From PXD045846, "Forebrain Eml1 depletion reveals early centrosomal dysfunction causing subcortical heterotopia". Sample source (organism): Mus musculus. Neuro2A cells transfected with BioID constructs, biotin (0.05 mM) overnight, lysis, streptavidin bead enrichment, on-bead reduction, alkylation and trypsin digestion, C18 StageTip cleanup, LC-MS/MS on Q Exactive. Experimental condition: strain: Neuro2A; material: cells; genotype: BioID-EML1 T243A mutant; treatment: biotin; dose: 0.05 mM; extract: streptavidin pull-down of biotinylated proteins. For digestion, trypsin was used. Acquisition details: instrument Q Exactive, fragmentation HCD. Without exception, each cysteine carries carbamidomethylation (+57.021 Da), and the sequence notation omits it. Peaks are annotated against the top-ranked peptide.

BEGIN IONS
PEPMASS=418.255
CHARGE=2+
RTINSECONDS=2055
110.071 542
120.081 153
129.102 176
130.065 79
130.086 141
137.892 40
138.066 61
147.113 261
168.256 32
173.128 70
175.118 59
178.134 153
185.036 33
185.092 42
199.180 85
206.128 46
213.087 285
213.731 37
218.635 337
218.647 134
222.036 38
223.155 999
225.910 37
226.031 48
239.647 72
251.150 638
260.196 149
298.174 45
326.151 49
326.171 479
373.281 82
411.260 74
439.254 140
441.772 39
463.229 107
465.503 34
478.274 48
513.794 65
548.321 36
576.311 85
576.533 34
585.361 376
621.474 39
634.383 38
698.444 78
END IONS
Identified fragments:
110.07 immonium H
129.10 y1-H2O
130.09 y1-NH3
147.11 y1
185.09 PD-CO internal
213.09 PD internal
223.16 a2
251.15 b2
260.20 y2
326.17 IPD internal
373.28 y3
439.25 IPDI internal
463.23 b4
548.32 a5
576.31 b5
585.36 y5
698.44 y6
Interpretation: HIPDIIK (high, 98%)
Monoisotopic mass: 834.4963 Da; Backbone bonds with an ion: 5 of 6; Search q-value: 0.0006; Order taken from the database: P3-D4